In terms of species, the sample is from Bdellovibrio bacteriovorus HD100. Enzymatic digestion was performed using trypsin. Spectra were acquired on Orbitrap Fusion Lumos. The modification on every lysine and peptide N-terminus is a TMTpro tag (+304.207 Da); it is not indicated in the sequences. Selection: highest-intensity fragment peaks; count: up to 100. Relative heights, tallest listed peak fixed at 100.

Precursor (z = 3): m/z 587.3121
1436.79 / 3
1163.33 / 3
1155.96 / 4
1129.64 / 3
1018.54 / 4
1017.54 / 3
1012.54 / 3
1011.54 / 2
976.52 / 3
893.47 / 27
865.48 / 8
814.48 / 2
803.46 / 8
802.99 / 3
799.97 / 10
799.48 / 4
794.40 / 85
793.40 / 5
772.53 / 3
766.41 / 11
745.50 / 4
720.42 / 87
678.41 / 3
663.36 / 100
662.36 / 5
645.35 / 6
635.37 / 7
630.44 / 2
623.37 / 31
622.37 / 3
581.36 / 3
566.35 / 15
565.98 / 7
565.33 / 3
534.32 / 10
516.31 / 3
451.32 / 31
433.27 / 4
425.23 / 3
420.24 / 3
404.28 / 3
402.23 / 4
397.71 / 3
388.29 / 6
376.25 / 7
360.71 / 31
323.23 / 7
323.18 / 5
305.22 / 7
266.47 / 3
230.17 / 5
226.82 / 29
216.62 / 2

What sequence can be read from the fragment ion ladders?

Precursor m/z 587.3121, charge 3+, neutral mass 1758.914 Da.

y ladder (C-terminus first), start = water + proton (19.018):
y1 451.32: +432.30 = K(+304.21)
y2 566.35: +115.03 = D
y3 623.37: +57.02 = G
y4 720.42: +97.05 = P
Delta (MH+ - last y): 1039.50 = a gap, not read here

b ions read from the N-terminal end; the starting point is a proton (1.007):
b1 376.25: +375.24 = A with the terminal +304.21
b2 433.27: +57.02 = G
b3 534.32: +101.05 = T
b4 663.36: +129.04 = E
b5 794.40: +131.04 = M
b6 893.47: +99.07 = V

Joining the ladders at b 893.47 and y 720.42: 147.04 = M(+15.99)

Spectrum assigned to AGTEMVM[+15.9949]PGDK (calc. 1758.914 Da).

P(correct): 0.99
Marked peaks: 305.22 is tag ion | 360.71 is y4(2+) | 376.25 is b1 | 425.23 is y5-H2O(2+) | 433.27 is b2 | 451.32 is y1 | 516.31 is b3-H2O | 534.32 is b3 | 565.98 is parent-CH4SO(3+) | 566.35 is y2 | 623.37 is y3 | 635.37 is a4 | 645.35 is b4-H2O | 663.36 is b4 | 720.42 is y4 | 766.41 is a5 | 794.40 is b5 | 803.46 is y5-CH4SO | 865.48 is a6 | 893.47 is b6